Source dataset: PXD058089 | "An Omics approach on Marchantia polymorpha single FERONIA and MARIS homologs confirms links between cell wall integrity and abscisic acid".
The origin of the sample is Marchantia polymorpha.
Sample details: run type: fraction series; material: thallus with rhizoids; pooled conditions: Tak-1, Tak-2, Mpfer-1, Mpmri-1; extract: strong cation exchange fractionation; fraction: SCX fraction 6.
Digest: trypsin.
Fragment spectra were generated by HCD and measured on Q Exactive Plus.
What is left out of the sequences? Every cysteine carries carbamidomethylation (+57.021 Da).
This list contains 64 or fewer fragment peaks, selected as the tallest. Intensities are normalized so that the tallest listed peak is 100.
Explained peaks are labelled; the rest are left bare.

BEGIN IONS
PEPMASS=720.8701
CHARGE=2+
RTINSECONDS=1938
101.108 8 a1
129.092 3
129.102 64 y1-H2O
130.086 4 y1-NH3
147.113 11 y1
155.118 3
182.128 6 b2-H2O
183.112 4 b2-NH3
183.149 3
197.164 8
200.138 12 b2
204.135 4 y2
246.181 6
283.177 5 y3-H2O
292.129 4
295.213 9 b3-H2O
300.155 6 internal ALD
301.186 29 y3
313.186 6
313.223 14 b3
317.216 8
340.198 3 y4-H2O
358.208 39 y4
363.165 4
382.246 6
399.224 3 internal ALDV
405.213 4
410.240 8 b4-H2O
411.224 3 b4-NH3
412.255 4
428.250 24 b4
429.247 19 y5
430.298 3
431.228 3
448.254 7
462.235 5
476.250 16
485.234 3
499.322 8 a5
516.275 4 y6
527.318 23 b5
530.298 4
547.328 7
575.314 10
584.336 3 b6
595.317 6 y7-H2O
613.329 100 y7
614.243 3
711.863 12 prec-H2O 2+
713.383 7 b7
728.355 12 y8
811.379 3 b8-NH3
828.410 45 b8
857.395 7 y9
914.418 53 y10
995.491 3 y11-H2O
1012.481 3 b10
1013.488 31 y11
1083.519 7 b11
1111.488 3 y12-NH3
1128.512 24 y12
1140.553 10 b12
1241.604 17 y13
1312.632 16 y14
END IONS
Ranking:
1. KALDVGEDPSAGPGK (0.99)
Backbone bonds with an ion: 14 of 14
Protein's organism: Marchantia polymorpha
Precursor neutral mass: 1439.726 Da
Residues whose order the peaks leave open: none